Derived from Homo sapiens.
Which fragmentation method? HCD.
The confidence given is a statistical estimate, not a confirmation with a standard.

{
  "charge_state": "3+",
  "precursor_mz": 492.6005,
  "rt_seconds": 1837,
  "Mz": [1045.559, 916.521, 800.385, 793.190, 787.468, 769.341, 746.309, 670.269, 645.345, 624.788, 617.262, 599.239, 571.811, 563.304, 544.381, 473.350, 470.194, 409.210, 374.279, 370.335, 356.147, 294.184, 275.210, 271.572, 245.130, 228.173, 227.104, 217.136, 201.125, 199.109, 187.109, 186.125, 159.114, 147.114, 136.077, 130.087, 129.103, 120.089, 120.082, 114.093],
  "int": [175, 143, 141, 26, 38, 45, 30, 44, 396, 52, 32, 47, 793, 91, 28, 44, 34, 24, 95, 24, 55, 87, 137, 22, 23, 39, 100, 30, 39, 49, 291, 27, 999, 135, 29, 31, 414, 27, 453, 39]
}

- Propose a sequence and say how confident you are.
  SVFPEENEAVVKK (confidence 99%)

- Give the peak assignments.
  147.114 → y1
275.210 → y2
374.279 → y3
473.350 → y4
544.381 → y5
787.468 → y7
916.521 → y8
1045.559 → y9
571.811 → y10^2
645.345 → y11^2
187.109 → b2
129.103 → y1-H2O
130.087 → y1-NH3
159.114 → a2
199.109 → internal PE-CO
217.136 → internal FP-CO
227.104 → internal PE
228.173 → internal VK
245.130 → internal FP
356.147 → internal PEE
470.194 → internal PEEN
599.239 → internal PEENE
670.269 → internal PEENEA
120.082 → immonium F

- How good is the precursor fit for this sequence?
  That is an error of +8.7 ppm, since the calculated m/z is 492.5962.

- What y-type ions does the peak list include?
  y1, y2, y3, y4, y5, y7, y8, y9, y10 and y11.

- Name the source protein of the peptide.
  Putative methyltransferase NSUN7 (NSUN7, Q8NE18), residues 440 to 452.